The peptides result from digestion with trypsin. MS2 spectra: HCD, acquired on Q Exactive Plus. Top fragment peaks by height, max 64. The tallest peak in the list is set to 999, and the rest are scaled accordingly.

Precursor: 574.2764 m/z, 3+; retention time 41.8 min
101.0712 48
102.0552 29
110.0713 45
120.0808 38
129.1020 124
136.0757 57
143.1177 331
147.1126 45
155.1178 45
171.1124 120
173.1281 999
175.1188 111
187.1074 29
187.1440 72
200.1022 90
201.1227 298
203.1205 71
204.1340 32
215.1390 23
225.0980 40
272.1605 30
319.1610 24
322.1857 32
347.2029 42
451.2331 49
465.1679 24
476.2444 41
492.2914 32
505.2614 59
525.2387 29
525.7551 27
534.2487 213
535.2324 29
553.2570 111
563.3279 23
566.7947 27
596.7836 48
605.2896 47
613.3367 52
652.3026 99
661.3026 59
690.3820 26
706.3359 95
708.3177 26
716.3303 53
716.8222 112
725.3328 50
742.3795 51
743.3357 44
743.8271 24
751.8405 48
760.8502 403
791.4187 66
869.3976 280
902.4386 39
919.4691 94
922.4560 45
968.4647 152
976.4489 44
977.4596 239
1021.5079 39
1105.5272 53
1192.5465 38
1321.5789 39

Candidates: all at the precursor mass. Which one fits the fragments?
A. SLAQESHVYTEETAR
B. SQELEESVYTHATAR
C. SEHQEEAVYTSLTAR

Answer: A
Match counts for b and y ions: 15 for A, 3 for B and 2 for C.

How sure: almost certain, 99%
Fragment annotation: 101.0712 is Imm-Q; 102.0552 is Imm-E; 110.0713 is Imm-H; 136.0757 is Imm-Y; 173.1281 is a(2); 175.1188 is y(1); 200.1022 is int AQ; 201.1227 is b(2); 225.0980 is int SH; 272.1605 is b(3); 347.2029 is y(3); 476.2444 is y(4); 596.7836 is y(10)++; 605.2896 is y(5); 652.3026 is y(11)-H2O++; 661.3026 is y(11)++; 706.3359 is y(6); 716.3303 is y(12)-H2O++; 716.8222 is y(12)-NH3++; 725.3328 is y(12)++; 751.8405 is y(13)-H2O++; 760.8502 is y(13)++; 869.3976 is y(7); 968.4647 is y(8); 1105.5272 is y(9); 1192.5465 is y(10)